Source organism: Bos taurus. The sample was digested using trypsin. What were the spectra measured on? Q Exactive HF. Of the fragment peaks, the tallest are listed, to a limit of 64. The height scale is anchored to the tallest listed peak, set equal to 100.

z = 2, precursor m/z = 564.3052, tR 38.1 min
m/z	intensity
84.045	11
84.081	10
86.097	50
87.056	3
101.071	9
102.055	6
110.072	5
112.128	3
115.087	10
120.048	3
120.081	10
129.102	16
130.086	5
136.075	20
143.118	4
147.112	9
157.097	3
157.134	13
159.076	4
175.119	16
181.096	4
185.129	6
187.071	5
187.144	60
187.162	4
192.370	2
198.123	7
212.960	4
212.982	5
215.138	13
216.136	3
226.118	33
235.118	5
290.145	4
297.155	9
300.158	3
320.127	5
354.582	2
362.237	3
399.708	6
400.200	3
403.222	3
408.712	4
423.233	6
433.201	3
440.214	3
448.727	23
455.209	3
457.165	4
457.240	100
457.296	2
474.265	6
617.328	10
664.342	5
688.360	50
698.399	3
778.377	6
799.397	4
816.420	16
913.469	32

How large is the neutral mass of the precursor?
In daltons, 1126.596, from (m/z − 1.00728) × 2.

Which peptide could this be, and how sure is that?
- TLPQAE(+14.02)ALDR 90%

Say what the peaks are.
* 84.045 = Q-NH3 immonium
* 86.097 = L/I immonium
* 101.071 = Q immonium
* 157.134 = int AL-CO
* 175.119 = y1
* 185.129 = int AL
* 187.144 = a2
* 198.123 = int PQ-CO
* 215.138 = b2
* 226.118 = int PQ
* 290.145 = y2
* 297.155 = int PQA
* 300.158 = y5-H2O²⁺
* 399.708 = y7-H2O²⁺
* 400.200 = y7-NH3²⁺
* 408.712 = y7²⁺
* 440.214 = int PQAE(+14.02)
* 448.727 = y8-NH3²⁺
* 457.240 = y8²⁺
* 474.265 = y4
* 617.328 = y5
* 688.360 = y6
* 799.397 = y7-NH3
* 816.420 = y7
* 913.469 = y8

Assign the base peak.
Assignment for m/z 457.240: y8²⁺, i.e. the last 8 residues (PQAEALDR), charge 2+.

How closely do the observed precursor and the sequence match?
The computed m/z is 564.3064; the error is therefore -2.1 ppm.

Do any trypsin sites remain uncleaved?
Count: 0.